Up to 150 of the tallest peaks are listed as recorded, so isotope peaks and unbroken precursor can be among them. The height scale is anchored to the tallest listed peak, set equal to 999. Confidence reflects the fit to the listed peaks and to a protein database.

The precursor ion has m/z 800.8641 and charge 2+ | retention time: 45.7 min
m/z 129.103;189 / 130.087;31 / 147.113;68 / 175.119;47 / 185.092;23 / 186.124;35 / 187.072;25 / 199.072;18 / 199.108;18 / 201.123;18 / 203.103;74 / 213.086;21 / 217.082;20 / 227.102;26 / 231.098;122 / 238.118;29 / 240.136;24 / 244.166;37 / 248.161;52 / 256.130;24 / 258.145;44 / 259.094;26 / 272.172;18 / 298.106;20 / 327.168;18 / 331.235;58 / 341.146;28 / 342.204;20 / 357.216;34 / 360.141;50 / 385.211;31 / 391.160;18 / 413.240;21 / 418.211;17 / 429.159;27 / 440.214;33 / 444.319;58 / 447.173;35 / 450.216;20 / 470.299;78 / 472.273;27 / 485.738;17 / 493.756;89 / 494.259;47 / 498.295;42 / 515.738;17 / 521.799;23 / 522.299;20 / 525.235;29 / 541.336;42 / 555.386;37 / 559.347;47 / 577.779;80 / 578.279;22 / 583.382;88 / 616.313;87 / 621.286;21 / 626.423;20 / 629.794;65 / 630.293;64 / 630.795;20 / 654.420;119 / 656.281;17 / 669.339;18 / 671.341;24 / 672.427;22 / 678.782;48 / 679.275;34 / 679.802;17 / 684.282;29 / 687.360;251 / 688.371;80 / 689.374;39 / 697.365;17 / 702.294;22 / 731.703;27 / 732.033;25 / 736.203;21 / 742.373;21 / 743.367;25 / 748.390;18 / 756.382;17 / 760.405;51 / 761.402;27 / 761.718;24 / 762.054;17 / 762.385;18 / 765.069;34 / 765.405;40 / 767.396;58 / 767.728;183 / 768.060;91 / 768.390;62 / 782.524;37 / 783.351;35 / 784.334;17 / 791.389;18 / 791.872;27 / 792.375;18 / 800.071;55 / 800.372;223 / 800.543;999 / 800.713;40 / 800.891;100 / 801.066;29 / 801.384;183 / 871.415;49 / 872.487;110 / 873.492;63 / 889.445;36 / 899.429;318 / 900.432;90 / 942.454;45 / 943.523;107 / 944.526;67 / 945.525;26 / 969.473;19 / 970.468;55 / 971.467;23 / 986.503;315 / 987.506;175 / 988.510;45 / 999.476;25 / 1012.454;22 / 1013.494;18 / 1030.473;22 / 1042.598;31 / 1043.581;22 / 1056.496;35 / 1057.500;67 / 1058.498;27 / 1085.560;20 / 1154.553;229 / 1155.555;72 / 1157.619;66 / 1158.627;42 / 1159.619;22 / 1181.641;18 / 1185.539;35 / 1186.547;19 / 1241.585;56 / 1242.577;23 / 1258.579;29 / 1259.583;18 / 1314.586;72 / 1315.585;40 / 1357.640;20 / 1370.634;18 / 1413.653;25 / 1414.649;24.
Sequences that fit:
#1 TEESPSAPDAPTC[Propionamide]PK: 70%
Peak annotations: 129.103 is y1-H2O, 130.087 is y1-NH3, 147.113 is y1, 203.103 is a2, 213.086 is b2-H2O, 231.098 is b2, 238.118 is int(PSA-H2O), 244.166 is y2, 256.130 is int(PSA), 360.141 is b3, 418.211 is y3, 429.159 is b4-H2O, 447.173 is b4, 450.216 is y8^2+, 485.738 is y9^2+, 577.779 is y11^2+, 578.279 is y11^2+ 13C, 616.313 is y5, 669.339 is y6-H2O, 684.282 is b7-H2O, 702.294 is b7, 899.429 is y8, 900.432 is y8 13C, 970.468 is y9, 971.467 is y9 13C, 1057.500 is y10, 1058.498 is y10 13C, 1154.553 is y11, 1155.555 is y11 13C, 1241.585 is y12, 1370.634 is y13

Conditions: The material is from Homo sapiens. Conditions of this sample: material: anti-Flag immunoprecipitate from whole-cell lysate; extract: Flag affinity pull-down, SDS-PAGE gel bands. Protease: trypsin. Acquired on Q Exactive HF with HCD.